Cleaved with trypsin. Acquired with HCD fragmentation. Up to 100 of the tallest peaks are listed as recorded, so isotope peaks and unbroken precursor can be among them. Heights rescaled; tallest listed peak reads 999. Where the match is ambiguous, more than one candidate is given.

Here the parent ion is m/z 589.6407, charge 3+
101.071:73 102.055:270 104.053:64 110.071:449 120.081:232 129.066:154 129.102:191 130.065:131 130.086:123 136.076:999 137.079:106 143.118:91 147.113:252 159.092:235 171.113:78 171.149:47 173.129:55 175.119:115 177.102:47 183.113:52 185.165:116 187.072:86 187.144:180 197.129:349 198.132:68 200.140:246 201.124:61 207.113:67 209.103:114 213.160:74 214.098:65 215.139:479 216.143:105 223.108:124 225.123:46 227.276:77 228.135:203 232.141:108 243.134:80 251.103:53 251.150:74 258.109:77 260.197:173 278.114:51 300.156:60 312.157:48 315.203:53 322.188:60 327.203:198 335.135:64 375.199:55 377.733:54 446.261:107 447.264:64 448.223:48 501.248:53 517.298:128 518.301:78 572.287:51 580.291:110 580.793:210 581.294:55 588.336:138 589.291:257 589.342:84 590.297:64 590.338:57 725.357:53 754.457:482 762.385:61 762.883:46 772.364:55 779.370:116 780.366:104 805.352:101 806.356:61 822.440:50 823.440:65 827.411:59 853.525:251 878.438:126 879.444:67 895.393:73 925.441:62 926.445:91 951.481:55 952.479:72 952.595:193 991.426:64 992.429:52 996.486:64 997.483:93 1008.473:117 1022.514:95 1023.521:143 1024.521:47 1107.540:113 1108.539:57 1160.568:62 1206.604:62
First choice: LGYNLVVLDSQNNPAK plus a sodium ion in place of a proton (+21.982 Da), site not determined
ID confidence: 0.75
Close rivals: other (prob. 0.25)
Observed mass: 1765.900 Da
Fragment annotation: 101.071 is imm Q, 129.102 is y_1-H2O, 130.086 is y_1-NH3, 136.076 is imm Y, 137.079 is imm Y M+1, 143.118 is a_2, 147.113 is y_1, 171.113 is b_2, 200.140 is y_2-H2O, 201.124 is y_2-NH3, 315.203 is y_3, 448.223 is b_4, 827.411 is y_15²⁺, 895.393 is y_8, 1008.473 is y_9, 1107.540 is y_10, 1108.539 is y_10 M+1, 1206.604 is y_11